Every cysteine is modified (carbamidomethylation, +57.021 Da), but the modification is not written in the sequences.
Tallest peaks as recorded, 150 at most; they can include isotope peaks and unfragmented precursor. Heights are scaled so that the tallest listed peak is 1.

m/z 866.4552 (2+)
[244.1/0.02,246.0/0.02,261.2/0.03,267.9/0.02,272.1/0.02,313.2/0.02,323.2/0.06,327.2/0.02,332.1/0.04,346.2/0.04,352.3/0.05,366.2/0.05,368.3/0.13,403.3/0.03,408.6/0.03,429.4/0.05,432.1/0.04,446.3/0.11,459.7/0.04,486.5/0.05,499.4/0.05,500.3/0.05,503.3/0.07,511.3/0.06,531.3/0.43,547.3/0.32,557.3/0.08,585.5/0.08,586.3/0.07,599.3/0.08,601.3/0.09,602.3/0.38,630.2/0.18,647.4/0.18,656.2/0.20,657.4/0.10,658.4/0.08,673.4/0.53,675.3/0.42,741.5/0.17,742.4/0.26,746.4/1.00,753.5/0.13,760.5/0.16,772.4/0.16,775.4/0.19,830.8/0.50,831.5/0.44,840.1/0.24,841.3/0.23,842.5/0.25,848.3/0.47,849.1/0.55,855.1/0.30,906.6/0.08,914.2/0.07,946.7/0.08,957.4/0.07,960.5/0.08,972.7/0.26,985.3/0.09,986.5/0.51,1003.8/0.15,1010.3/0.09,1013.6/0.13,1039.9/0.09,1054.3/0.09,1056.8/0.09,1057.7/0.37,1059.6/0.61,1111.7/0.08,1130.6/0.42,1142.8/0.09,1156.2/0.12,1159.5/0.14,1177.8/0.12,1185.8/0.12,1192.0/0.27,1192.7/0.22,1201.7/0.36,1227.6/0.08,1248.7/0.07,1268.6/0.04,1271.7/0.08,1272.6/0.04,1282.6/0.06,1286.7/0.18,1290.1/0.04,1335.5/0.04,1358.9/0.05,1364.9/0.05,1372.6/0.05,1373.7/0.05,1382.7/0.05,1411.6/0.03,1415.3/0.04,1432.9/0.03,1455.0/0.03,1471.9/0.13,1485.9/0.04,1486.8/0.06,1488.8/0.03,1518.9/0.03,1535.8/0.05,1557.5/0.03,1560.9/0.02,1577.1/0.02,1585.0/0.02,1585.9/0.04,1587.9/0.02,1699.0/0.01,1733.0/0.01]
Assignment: [Delta:H(2)C(2)]-VAGNYAASLLAQTNANK
Probability: 90%
Mods: an acetaldehyde adduct on the N-terminus
Theoretical neutral mass: 1730.8951 Da
Intensity explained: 49%
Bonds covered: 13 of 16
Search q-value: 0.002
From protein: Probable branched-chain-amino-acid aminotransferase (ilvE, P63512)
Observed mass: 1730.896 Da
Order not shown by the fragments: V1-A2, G3-N4
Peak assignments:
m/z 261.2: y2
m/z 332.1: y3
m/z 446.3: y4
m/z 547.3: y5
m/z 675.3: y6
m/z 746.4: y7
m/z 972.7: y9
m/z 1059.6: y10
m/z 1130.6: y11
m/z 1201.7: y12
m/z 601.3: y12++
m/z 1535.8: y15
m/z 368.3: b4
m/z 531.3: b5
m/z 602.3: b6
m/z 673.4: b7
m/z 760.5: b8
m/z 986.5: b10
m/z 1057.7: b11
m/z 1185.8: b12
m/z 1286.7: b13
m/z 1471.9: b15
m/z 1585.9: b16
m/z 244.1: y2-NH3
m/z 842.5: y8-NH3
m/z 1518.9: y15-NH3
m/z 656.2: b7-NH3
m/z 742.4: b8-H2O
m/z 1268.6: b13-H2O
m/z 1382.7: b14-H2O
m/z 503.3: a5

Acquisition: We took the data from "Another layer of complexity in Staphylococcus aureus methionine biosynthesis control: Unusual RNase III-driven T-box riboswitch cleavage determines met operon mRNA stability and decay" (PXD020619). The sample analysed here came from Staphylococcus aureus subsp. aureus str. Newman. Conditions of this sample: strain: Newman; material: cells; medium: chemically defined medium without methionine; treatment: methionine addition after methionine deprivation; dose: 10 mM methionine. The peptides come from proteins digested with trypsin. Fragment masses are of low resolution, good to about 0.5 m/z.